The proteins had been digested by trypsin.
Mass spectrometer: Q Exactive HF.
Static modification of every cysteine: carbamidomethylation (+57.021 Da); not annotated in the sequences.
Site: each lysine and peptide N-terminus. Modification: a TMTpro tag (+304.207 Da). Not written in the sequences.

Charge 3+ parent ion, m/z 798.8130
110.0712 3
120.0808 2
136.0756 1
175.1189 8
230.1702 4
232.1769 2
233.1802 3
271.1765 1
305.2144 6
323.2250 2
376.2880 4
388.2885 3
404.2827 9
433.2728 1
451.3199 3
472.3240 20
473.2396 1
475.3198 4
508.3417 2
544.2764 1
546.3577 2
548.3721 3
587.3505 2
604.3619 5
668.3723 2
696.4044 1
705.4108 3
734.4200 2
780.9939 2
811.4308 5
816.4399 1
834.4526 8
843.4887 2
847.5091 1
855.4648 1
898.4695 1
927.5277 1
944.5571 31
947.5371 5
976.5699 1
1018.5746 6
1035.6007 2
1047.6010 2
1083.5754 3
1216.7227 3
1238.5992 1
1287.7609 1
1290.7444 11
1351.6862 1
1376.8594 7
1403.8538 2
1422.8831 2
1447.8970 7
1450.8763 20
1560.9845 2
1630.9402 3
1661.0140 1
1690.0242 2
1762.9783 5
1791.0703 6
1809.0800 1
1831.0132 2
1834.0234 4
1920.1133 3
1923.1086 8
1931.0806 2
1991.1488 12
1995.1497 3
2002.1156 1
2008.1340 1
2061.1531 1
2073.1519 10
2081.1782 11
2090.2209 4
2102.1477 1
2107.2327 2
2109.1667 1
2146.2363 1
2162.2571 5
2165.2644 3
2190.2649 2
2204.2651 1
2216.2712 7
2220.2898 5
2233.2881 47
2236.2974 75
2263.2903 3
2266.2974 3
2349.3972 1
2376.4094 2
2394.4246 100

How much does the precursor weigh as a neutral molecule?
2393.417 Da = 3 × (m/z − 1.00728).

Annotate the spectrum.
- 120.0808: imm. F
- 175.1189: y(1)
- 271.1765: y(2)-17
- 305.2144: intact tag
- 376.2880: a(1)
- 404.2827: b(1)
- 472.3240: y(4)
- 473.2396: PLFD internal
- 475.3198: b(2)
- 544.2764: PLFDA internal
- 587.3505: y(5)
- 604.3619: b(3)
- 705.4108: b(4)
- 734.4200: y(6)
- 780.9939: y(11)^2
- 816.4399: b(5)-18
- 834.4526: b(5)
- 847.5091: y(7)
- 927.5277: y(8)-17
- 944.5571: y(8)
- 947.5371: b(6)
- 1018.5746: b(7)
- 1376.8594: y(9)
- 1422.8831: a(8)
- 1447.8970: y(10)
- 1450.8763: b(8)
- 1560.9845: y(11)
- 1661.0140: b(10)
- 1690.0242: y(12)
- 1791.0703: y(13)
- 1920.1133: y(14)
- 1923.1086: b(12)
- 1991.1488: y(15)
- 2090.2209: b(14)-17
- 2107.2327: b(14)
- 2394.4246: precursor

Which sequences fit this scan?
VAETELAKPLFDALLR
Confidence: 0.99
Other contenders: none found

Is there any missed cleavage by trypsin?
No missed sites.

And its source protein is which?
Lysosomal-trafficking regulator (Lyst, A0A8I6B436), residues 1144 to 1159 (not unique: other genes encoding it, 2).